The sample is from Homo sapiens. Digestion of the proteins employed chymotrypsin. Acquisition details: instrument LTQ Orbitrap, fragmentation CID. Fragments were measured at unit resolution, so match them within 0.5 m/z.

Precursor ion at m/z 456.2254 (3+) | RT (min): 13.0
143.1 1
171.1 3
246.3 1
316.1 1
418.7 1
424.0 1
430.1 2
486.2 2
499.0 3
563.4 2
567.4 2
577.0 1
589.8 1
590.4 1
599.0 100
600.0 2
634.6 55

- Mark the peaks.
  171.1 (b2), 486.2 (b5), 499.0 (y8 2+), 599.0 (y10 2+), 634.6 (y11 2+)

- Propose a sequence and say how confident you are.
  VAAEDWKKGDTF
Match probability: 0.99
Also possible: none found

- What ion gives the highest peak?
  The signal at m/z 599.0 corresponds to y10 2+, namely the last 10 residues (AEDWKKGDTF), charge 2+.